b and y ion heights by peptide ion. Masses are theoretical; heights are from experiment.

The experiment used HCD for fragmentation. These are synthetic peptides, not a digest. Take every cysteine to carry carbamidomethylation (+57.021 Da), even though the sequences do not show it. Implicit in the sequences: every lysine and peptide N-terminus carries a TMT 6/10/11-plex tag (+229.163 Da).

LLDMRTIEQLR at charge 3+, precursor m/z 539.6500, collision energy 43
175.1190  33 <y1>
288.2030  3 <y2>
343.2543  23 <b1>
416.2616  13 <y3>
429.7571  4 <b5(2+)>
456.3383  17 <b2>
458.2722  5 <y7(2+)>
480.2809  3 <b6(2+)>
523.7924  100 <y8(2+)>
536.8229  3 <b7(2+)>
545.3042  15 <y4>
571.3653  75 <b3>
581.3058  1 <y9(2+)>
601.3442  11 <b8(2+)>
637.8479  2 <y10(2+)>
658.3882  11 <y5>
665.3735  5 <b9(2+)>
702.4058  3 <b4>
721.9156  2 <b10(2+)>
759.4359  22 <y6>

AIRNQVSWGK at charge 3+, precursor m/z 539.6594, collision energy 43
285.6999  20 <b3(2+)>
301.2073  39 <b1>
342.7213  17 <b4(2+)>
376.2757  41 <y1>
406.7506  20 <b5(2+)>
414.2914  43 <b2>
433.2972  100 <y2>
456.2849  4 <b6(2+)>
499.8009  10 <b7(2+)>
570.3925  5 <b3>
592.8405  3 <b8(2+)>
619.3765  35 <y3>
684.4354  17 <b4>
706.4086  51 <y4>
805.4769  11 <y5>
812.4940  5 <b5>
998.5944  4 <b7>
1047.5785  3 <y7>

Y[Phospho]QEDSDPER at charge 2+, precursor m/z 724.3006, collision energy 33
175.1190  15 <y1>
401.2143  100 <y3>
473.1999  3 <b1>
601.2584  2 <b2>
603.2733  12 <y5>
718.3002  2 <y6>
730.3010  3 <b3>
845.3280  16 <b4>
932.3600  2 <b5>
975.4014  3 <y8>
1047.3870  62 <b6>
1273.4823  4 <b8>

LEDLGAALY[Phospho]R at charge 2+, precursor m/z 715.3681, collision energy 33
175.1190  50 <y1>
343.2543  52 <b1>
418.1486  5 <y2>
472.2969  23 <b2>
531.2327  8 <y3>
587.3238  100 <b3>
602.2698  14 <y4>
673.3069  11 <y5>
700.4079  14 <b4>
730.3284  24 <y6>
757.4293  13 <b5>
828.4664  24 <b6>
843.4124  83 <y7>
899.5035  40 <b7>
958.4394  18 <y8>
1012.5876  21 <b8>
1087.4819  15 <y9>
1255.6173  13 <b9>

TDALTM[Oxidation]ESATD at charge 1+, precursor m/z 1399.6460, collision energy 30
331.2179  14 <b1>
446.2448  100 <b2>
517.2819  73 <b3>
630.3660  100 <b4>
731.4137  74 <b5>
878.4491  18 <b6>
1007.4917  34 <b7>
1094.5237  24 <b8>
1165.5608  18 <b9>
1266.6085  13 <b10>

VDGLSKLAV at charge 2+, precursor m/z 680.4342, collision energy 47
189.1234  1 <y2>
329.2386  51 <b1>
330.2363  7 <y4(2+)>
444.2656  100 <b2>
501.2870  51 <b3>
529.8342  17 <b6(2+)>
586.3762  45 <b7(2+)>
614.3711  31 <b4>
621.8947  1 <b8(2+)>
659.4653  8 <y4>
701.4031  20 <b5>
746.4974  10 <y5>
859.5814  2 <y6>
916.6029  6 <y7>
1031.6299  4 <y8>
1058.6610  1 <b6>

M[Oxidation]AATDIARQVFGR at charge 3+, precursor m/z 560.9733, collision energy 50
175.1190  100 <y1>
232.1404  28 <y2>
377.2056  11 <b1>
379.2088  44 <y3>
381.7221  4 <y6(2+)>
417.2407  5 <y7(2+)>
448.2427  8 <b2>
473.7827  50 <y8(2+)>
478.2773  32 <y4>
519.2798  4 <b3>
531.2961  18 <y9(2+)>
606.3358  42 <y5>
617.3386  8 <y11(2+)>
651.8555  8 <b10(2+)>
652.8571  11 <y12(2+)>
735.3544  9 <b5>
833.4741  3 <y7>

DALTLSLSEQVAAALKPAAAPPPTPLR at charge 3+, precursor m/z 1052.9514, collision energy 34
175.1190  7 <y1>
345.1971  14 <b1>
385.2558  5 <y3>
416.2343  16 <b2>
529.3184  20 <b3>
583.3562  2 <y5>
630.3660  19 <b4>
680.4090  6 <y6>
722.9455  11 <y12(2+)>
743.4501  19 <b5>
777.4617  43 <y7>
779.4875  9 <y13(2+)>
815.0061  10 <y14(2+)>
830.4821  20 <b6>
848.4988  10 <y8>
850.5247  6 <y15(2+)>
886.0432  8 <y16(2+)>
919.5359  6 <y9>
935.5774  5 <y17(2+)>
943.5662  13 <b7>
990.5731  4 <y10>
999.6067  4 <y18(2+)>
1030.5981  11 <b8>
1035.6141  54 <b16(2+)>
1064.1281  1 <y19(2+)>
1087.6259  100 <y11>
1107.6440  7 <y20(2+)>
1119.6591  4 <b18(2+)>
1155.1776  9 <b19(2+)>
1159.6407  11 <b9>
1164.1860  4 <y21(2+)>
1190.6963  15 <b20(2+)>
1207.7020  8 <y22(2+)>
1264.2441  4 <y23(2+)>
1287.6993  14 <b10>
1314.7679  5 <y24(2+)>
1371.3099  2 <y25(2+)>
1386.7678  9 <b11>
1406.8285  3 <y26(2+)>
1444.8838  14 <y12>
1457.8049  7 <b12>
1491.8677  2 <b26(2+)>
1528.8420  7 <b13>
1557.9678  11 <y13>
1599.8792  7 <b14>
1629.0049  11 <y14>
1700.0420  10 <y15>
1712.9631  6 <b15>
1771.0791  11 <y16>
1870.1476  3 <y17>

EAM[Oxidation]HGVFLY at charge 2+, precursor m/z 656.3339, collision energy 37
182.0812  3 <y1>
295.1652  4 <y2>
357.6758  38 <b4(2+)>
359.2128  3 <b1>
386.1865  100 <b5(2+)>
430.2499  9 <b2>
435.7207  33 <b6(2+)>
509.2549  7 <b7(2+)>
577.2853  22 <b3>
714.3442  5 <b4>
771.3657  5 <b5>
870.4341  3 <b6>

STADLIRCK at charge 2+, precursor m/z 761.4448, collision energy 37
317.2022  30 <b1>
376.2757  34 <y1>
418.2499  20 <b2>
459.7914  89 <y5(2+)>
489.2870  13 <b3>
493.7953  15 <b7(2+)>
536.3064  36 <y2>
604.3140  100 <b4>
692.4075  12 <y3>
717.3980  30 <b5>
830.4821  20 <b6>
918.5756  75 <y5>
986.5832  10 <b7>
1033.6025  8 <y6>
1104.6396  13 <y7>
1205.6874  17 <y8>